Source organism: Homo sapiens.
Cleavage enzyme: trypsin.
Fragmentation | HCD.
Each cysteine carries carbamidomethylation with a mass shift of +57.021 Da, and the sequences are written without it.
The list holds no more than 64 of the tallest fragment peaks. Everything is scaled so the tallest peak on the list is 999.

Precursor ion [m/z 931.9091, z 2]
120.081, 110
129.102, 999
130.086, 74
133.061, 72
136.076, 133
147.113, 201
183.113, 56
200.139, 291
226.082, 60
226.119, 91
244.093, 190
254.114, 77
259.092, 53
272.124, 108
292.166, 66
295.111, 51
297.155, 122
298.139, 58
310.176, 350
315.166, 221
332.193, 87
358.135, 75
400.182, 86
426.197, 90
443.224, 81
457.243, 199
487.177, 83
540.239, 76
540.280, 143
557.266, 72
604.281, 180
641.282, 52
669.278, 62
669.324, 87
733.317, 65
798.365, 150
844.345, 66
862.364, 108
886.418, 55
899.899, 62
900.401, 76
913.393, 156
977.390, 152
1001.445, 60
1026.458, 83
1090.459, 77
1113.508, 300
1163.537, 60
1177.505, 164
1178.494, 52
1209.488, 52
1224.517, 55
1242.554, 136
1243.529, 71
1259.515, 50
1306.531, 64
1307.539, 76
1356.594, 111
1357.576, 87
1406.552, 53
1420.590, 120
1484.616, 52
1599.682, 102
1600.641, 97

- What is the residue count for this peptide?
  15 residues in total.

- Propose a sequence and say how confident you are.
  AKDQNESLDEEM(ox)FYK
Conf.: 99%

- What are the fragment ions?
  129.102  y1-H2O
310.176  y2
1113.508  y9-CH4SO
200.139  b2
315.166  b3
147.113  y1
457.243  y3
244.093  internal DQ
604.281  y4
1177.505  y9
913.393  y7-CH4SO
977.390  y7
798.365  y6-CH4SO
540.280  y4-CH4SO
1242.554  y10-CH4SO
136.076  Y immonium
297.155  b3-H2O
1420.590  y11
1356.594  y11-CH4SO
120.081  F immonium
862.364  y6
1599.682  y13-CH4SO
426.197  b4-NH3
669.324  y5-CH4SO
487.177  internal DQNE
443.224  b4
1090.459  y8
540.239  b5-NH3
1307.539  y10 M+1
358.135  internal DQN
130.086  y1-NH3
557.266  b5
844.345  y6-H2O
292.166  y2-H2O
733.317  y5
1306.531  y10
669.278  b6-NH3
1001.445  b9
298.139  b3-NH3
183.113  b2-NH3
886.418  b8
259.092  internal EE
1406.552  b12
295.111  internal M(ox)F

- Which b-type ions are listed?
  b2, b3, b4, b5, b8, b9 and b12.

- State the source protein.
  Fermitin family homolog 2 (FERMT2, Q96AC1), residues 660 to 674.

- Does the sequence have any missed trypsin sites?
  1 found, after K2.

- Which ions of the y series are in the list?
  y1, y2, y3, y4, y5, y6, y7, y8, y9, y10 and y11.